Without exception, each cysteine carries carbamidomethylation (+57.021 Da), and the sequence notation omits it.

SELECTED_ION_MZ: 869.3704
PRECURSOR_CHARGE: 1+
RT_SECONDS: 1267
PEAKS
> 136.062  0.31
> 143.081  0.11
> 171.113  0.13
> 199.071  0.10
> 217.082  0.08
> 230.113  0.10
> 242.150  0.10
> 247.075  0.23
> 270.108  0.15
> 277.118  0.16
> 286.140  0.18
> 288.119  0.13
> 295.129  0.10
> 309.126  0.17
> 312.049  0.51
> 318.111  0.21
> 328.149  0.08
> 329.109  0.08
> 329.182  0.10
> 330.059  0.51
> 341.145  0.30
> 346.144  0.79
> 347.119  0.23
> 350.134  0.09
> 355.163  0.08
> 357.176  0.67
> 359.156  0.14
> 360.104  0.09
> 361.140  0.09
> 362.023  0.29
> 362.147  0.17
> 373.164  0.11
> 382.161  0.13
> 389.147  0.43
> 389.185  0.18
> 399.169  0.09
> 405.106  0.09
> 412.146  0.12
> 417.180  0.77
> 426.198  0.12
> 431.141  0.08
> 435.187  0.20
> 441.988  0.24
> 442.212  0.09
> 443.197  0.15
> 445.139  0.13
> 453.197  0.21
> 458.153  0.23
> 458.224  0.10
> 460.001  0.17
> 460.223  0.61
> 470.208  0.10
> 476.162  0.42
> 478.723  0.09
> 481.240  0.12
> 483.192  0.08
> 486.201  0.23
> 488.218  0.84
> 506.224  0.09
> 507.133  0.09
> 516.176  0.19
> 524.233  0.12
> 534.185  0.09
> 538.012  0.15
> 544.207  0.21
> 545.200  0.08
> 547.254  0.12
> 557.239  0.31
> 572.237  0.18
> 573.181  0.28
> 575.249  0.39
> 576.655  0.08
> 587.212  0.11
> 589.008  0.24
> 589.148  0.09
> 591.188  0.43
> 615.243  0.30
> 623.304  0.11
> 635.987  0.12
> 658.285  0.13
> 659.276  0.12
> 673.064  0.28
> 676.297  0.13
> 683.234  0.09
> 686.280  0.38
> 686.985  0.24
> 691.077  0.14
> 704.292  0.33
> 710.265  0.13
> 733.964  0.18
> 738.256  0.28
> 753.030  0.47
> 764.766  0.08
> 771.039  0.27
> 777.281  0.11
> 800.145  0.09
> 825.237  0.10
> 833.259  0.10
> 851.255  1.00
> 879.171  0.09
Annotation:
- 295.129: y2
- 382.161: y3
- 453.197: y4
- 524.233: y5
- 623.304: y6
- 247.075: b2
- 346.144: b3
- 417.180: b4
- 488.218: b5
- 575.249: b6
- 704.292: b7
- 277.118: y2-18
- 435.187: y4-18
- 506.224: y5-18
- 399.169: b4-18
- 470.208: b5-18
- 557.239: b6-18
- 686.280: b7-18
- 389.185: a4
- 460.223: a5
- 547.254: a6
- 676.297: a7
- 230.113: int. AAS
- 242.150: int. VAA
- 270.108: int. ASE-18
- 286.140: int. DVA
- 288.119: int. ASE
- 329.182: int. VAAS
- 357.176: int. DVAA
- 359.156: int. AASE
Candidate peptides: {"MDVAASEF": 0.99}
Mods: none | Theoretical neutral mass: 868.3637 Da | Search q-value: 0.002

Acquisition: Sampled organism(s): Homo sapiens. Sample details: strain: A375; material: melanoma cells; extract: MHC class I immunopeptides (mild acid elution); method: Orbitrap Astral, data dependent acquisition. Undigested sample; no protease applied. Fragmentation used: HCD.